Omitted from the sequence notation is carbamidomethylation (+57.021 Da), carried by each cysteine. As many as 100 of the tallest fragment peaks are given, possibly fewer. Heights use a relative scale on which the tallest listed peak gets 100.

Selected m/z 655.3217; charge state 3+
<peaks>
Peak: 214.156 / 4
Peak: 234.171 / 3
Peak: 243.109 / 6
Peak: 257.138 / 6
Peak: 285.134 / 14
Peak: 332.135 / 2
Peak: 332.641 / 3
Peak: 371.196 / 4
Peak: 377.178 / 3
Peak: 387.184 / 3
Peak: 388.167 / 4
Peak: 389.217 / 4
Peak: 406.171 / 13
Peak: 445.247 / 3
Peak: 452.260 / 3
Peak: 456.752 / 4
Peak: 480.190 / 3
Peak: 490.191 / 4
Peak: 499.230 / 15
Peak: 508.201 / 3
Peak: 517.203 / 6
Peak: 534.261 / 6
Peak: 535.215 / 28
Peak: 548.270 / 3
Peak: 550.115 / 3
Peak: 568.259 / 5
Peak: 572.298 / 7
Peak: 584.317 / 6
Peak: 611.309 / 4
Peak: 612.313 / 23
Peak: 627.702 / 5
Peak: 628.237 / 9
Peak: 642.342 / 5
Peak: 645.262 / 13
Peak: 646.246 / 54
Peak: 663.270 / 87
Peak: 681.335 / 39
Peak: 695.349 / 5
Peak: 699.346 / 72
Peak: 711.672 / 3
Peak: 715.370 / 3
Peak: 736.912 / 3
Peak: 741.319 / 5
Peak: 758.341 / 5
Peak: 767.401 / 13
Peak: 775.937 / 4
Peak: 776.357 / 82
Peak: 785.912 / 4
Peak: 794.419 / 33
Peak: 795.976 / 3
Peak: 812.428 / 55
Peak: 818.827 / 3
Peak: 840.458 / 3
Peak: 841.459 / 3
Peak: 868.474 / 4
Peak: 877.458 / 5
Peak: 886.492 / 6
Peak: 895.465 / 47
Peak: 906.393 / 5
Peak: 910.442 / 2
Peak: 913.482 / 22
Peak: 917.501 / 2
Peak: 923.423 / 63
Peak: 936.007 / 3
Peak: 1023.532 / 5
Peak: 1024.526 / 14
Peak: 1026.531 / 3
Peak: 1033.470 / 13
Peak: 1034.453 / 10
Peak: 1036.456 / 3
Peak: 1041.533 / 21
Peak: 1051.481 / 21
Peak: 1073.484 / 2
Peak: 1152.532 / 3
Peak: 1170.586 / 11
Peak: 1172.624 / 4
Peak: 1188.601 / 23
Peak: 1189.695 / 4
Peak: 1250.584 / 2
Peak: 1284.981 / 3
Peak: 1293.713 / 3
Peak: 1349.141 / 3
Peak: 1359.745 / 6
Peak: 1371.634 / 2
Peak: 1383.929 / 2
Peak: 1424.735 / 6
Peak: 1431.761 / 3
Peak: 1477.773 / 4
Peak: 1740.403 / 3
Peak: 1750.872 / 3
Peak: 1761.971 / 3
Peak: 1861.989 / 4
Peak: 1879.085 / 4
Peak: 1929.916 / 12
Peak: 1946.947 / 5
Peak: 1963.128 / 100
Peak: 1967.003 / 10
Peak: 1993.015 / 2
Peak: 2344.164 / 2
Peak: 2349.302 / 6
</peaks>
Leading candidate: FHVDISLTQFIQEYSH
Est. probability: 0.99
Alternatives: none close
Chemical formula: C91H130N22O27; Intensity explained: 69%; Backbone bonds with an ion: 12 of 15; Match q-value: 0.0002; Protein match: Lysine--tRNA ligase (Kars1, Q99MN1); Species: Mus musculus; Neutral mass: 1962.943 Da; Order taken from the database: F1-H2, V3-D4, S15-H16
What each peak is: y2 = 243.109 | a2 = 257.138 | b2 = 285.134 | y5++ = 332.135 | int. TQF = 377.178 | int. QFI = 389.217 | y3 = 406.171 | b4 = 499.230 | int. QEYS = 508.201 | y4-H2O = 517.203 | y4 = 535.215 | y9-NH3++ = 568.259 | a5 = 584.317 | b5 = 612.313 | b11-H2O++ = 642.342 | y5-H2O = 645.262 | y5-NH3 = 646.246 | y5 = 663.270 | b6-H2O = 681.335 | b6 = 699.346 | b12++ = 715.370 | y6-H2O = 758.341 | y6 = 776.357 | b7-H2O = 794.419 | b7 = 812.428 | b8-H2O = 895.465 | y7-NH3 = 906.393 | b8 = 913.482 | y7 = 923.423 | b9-H2O = 1023.532 | y8-H2O = 1033.470 | y8-NH3 = 1034.453 | b9 = 1041.533 | y8 = 1051.481 | y9 = 1152.532 | b10-H2O = 1170.586 | b10 = 1188.601

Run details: The sample was sourced from Mus musculus. Proximity-biotinylated lysates (1 mg) digested with LysC/trypsin; biotinylated peptides enriched with anti-biotin antibody beads; C18 Stage tips; nanoElute C18 90 min gradient; timsTOF Pro positive mode PASEF. Sample conditions: treatment: proximity-dependent biotinylation of Lima1 interactors; extract: anti-biotin antibody enrichment of biotinylated peptides. Digestion of the proteins employed trypsin. Source instrument: timsTOF Pro. The software merged each recognised isotope cluster into one peak at charge 1.